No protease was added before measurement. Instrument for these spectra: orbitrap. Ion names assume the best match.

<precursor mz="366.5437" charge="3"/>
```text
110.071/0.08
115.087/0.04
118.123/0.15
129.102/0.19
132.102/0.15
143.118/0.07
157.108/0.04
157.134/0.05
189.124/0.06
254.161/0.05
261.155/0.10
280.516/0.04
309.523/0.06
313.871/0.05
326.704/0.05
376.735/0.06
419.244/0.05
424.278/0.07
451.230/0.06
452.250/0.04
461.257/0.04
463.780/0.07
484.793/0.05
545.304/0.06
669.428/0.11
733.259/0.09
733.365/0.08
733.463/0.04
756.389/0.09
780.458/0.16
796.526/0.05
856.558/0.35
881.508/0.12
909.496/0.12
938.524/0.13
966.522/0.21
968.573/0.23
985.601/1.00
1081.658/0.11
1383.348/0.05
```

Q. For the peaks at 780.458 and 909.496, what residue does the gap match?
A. gap=129.038; residue=glutamate (E); residue mass=129.043

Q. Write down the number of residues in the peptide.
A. A total of 9 residues.

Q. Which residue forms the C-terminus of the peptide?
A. That is leucine or isoleucine (L/I).

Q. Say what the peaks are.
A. 132.102 = y1 | 189.124 = y2 | 157.108 = b2^2 | 326.704 = b5^2 | 780.458 = b6 | 909.496 = b7 | 966.522 = b8 | 424.278 = b3-NH3 | 881.508 = a7 | 938.524 = a8

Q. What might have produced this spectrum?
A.
1. RRKNPQEGL, probability 0.99

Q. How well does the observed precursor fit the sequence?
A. -0.8 ppm, based on a calculated m/z of 366.5440.

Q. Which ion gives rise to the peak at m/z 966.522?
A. m/z 966.522 is b8: the first 8 residues (RRKNPQEG), charge 1+.

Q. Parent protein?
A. T-cell surface glycoprotein CD3 zeta chain (CD247, P20963), residues 102 to 110.

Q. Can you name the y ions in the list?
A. y1 and y2.